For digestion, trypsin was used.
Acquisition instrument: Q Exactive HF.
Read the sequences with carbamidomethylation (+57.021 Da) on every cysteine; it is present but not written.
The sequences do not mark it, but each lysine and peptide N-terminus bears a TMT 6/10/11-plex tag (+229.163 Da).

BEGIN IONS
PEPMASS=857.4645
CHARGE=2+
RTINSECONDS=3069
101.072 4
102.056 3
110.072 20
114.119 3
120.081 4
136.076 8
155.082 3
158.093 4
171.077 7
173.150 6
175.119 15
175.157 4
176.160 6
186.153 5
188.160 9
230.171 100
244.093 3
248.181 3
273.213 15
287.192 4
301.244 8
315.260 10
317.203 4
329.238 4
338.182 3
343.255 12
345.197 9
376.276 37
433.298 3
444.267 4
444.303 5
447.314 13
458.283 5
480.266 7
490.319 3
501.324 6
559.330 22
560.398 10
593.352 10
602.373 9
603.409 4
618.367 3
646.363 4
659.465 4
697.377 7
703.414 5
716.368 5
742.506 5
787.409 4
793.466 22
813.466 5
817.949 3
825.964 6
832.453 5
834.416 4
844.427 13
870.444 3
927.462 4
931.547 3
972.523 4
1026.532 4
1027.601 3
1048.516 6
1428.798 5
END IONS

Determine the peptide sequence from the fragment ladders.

The precursor ion (m/z 857.4645, charge 2+) has a neutral mass of 1712.914 Da.

Beginning at water plus a proton (19.018), read the y ions from the C-terminus:
y1 376.276: +357.258 = K(+229.16)
y2 447.314: +71.038 = A
y3 560.398: +113.084 = L/I
y4 659.465: +99.067 = V
From: last y ion; to: whole peptide (MH+); difference: 1054.46 = a gap (residues unknown)

The b series is read from the N-terminus and starts from a proton (1.007):
b1 343.255: +342.248 = L/I with the terminal +229.16
b2 444.303: +101.048 = T
b3 559.330: +115.027 = D
b4 646.363: +87.033 = S

From b 646.363, y 659.465 and the neutral mass: 409.10 = a gap (residues unknown)

Putting the steps together: LTDS[409.10]VLAK. This is not a full sequence. L stands for leucine or isoleucine, which have the same mass.

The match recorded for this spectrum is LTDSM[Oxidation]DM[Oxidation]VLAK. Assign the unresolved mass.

M[Oxidation]DM[Oxidation] weighs 409.098, for the gap of 409.10.
Whole peptide: calculated 1712.909 Da, measured 1712.914.

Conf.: 99%
Peak annotations:
y1 376.276
y2 447.314
y3 560.398
y4 659.465
b1 343.255
b2 444.303
b3 559.330
b4 646.363
y5-64 742.506
b6-64 844.427
a1 315.260
a4 618.367
intact tag 230.171